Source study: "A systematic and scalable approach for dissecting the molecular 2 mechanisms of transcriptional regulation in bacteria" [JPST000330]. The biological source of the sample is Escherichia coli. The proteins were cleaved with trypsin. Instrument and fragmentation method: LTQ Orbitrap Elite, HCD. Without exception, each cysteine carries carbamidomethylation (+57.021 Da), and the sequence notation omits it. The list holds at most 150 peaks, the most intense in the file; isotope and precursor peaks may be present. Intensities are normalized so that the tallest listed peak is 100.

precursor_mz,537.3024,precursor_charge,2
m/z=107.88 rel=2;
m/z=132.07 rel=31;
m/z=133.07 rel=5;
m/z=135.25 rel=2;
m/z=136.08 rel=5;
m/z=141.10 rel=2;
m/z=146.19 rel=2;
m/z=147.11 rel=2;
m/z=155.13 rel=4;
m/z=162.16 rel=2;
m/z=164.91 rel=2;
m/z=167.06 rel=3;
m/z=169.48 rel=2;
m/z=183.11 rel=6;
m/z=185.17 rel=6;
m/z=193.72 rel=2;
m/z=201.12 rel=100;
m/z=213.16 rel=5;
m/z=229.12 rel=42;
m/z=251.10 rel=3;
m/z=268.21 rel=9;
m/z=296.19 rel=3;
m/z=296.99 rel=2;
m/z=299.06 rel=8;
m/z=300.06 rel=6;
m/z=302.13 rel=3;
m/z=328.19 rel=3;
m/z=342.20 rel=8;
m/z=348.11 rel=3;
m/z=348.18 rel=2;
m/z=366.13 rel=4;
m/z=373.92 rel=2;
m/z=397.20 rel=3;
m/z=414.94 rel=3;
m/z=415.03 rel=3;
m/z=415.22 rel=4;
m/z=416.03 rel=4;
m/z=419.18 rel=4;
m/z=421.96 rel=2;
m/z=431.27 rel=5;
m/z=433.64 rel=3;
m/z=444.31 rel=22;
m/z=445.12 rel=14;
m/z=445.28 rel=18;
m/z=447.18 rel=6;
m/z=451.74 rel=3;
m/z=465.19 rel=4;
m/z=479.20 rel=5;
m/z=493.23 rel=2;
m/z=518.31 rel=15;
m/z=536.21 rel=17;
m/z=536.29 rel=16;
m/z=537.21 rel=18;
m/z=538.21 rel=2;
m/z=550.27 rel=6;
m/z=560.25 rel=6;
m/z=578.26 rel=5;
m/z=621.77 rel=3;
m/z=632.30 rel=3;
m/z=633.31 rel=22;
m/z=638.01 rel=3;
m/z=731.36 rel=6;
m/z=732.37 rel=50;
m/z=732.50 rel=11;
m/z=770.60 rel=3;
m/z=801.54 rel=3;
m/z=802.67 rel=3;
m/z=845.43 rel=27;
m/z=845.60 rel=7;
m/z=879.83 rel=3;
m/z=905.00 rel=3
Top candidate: DLIVDSYIK(+8) - 99%
Monoisotopic mass: 1072.5896 Da | Error: +0.6 ppm | Matched intensity: 37% | Bonds covered: 7 of 8 | From protein: Modulator of FtsH protease HflC (hflC, P0ABC5) | Protein positions: 86-94 | Taxon: Escherichia coli | Stretches of unproven order: D1-L2
Annotation:
| m/z | ion |
|---|---|
| 201.12 | a2 |
| 229.12 | b2 |
| 633.31 | y5 |
| 518.31 | y4 |
| 268.21 | y2 |
| 342.20 | b3 |
| 431.27 | y3 |
| 136.08 | Imm-Y |
| 366.13 | internal DSY |
| 155.13 | y1 |
| 415.22 | internal IVDS |
| 302.13 | internal VDS |
| 348.11 | internal DSY-H2O |
| 328.19 | internal IVD |